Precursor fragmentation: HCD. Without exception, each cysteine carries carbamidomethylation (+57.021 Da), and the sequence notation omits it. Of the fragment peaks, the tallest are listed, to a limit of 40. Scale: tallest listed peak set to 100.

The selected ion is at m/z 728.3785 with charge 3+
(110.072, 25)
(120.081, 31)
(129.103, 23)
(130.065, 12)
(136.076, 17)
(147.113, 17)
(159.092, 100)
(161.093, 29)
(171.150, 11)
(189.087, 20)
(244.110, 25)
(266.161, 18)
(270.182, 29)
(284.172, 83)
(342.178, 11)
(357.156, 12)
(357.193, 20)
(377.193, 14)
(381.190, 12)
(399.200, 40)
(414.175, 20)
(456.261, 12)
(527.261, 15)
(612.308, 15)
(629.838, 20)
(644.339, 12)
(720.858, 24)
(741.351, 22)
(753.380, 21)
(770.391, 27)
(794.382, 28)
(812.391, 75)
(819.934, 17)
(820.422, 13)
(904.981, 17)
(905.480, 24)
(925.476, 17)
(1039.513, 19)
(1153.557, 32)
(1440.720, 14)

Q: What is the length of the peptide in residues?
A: The peptide is 20 residues long.

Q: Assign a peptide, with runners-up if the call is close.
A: TSWGLVVSSINNIAENVN[Deamidated]HK, fairly confident; alternatively TSWGLVVSSINNIAEN[Deamidated]VNHK, doubtful
The site of the modification is ambiguous.

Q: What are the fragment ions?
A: [(159.092, "imm(W)"), (284.172, "y2"), (812.391, "y7"), (399.200, "y3"), (1153.557, "y10"), (270.182, "int GLV"), (161.093, "a2"), (794.382, "y7-H2O"), (770.391, "y14++"), (110.072, "imm(H)"), (244.110, "int WG"), (905.480, "y17++ iso1"), (720.858, "y13++"), (129.103, "y1-H2O"), (741.351, "y6"), (189.087, "b2"), (357.193, "int WGL"), (414.175, "b4-H2O"), (1039.513, "y9"), (266.161, "y2-H2O"), (147.113, "y1"), (925.476, "y8"), (904.981, "y17++"), (819.934, "y15++"), (527.261, "b5-H2O"), (612.308, "y5"), (1440.720, "y13"), (456.261, "int WGLV"), (644.339, "b6"), (357.156, "b3-H2O"), (381.190, "y3-H2O"), (342.178, "int INN")]